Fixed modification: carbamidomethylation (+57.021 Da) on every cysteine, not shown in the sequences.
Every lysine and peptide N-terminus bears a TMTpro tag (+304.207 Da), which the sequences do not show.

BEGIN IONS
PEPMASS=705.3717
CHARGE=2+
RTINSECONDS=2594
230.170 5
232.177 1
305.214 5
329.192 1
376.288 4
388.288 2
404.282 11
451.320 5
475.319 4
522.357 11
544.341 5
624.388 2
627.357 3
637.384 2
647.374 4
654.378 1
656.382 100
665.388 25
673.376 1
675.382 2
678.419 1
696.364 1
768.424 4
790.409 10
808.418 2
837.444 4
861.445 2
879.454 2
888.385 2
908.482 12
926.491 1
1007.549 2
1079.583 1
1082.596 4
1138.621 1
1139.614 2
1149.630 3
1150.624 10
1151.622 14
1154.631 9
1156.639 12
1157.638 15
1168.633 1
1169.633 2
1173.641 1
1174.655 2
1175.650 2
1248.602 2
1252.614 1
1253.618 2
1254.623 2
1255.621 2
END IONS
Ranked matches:
* VAS[Phospho]MDAK | 0.99
Elemental formula: C45[13C]14H103N10[15N]4O20PS | Monoisotopic mass: 1408.7282 Da | Precursor mass error: +0.4 ppm | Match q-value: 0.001 | Source protein: NAC-alpha domain-containing protein 1 (NACAD, O15069) | Species: Homo sapiens | Observed mass: 1408.729 Da
Assigned peaks: 656.382: precursor-H3PO4++, 908.482: y6-H3PO4, 404.282: b1, 522.357: y2, 790.409: b5-H3PO4, 305.214: intact tag, 451.320: y1, 544.341: b3-H3PO4, 475.319: b2, 376.288: a1, 837.444: y5-H3PO4, 768.424: y4, 861.445: b6-H3PO4, 637.384: y3, 888.385: b5, 675.382: b4-H3PO4, 696.364: precursor-H2O++

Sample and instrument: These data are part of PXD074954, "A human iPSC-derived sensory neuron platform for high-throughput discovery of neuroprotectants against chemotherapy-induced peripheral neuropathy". This one is from Homo sapiens. The sample: run type: fraction series; extract: Fe-NTA phosphopeptide enrichment; fraction: 10. The proteins had been digested by trypsin. Setup: Orbitrap Ascend, HCD.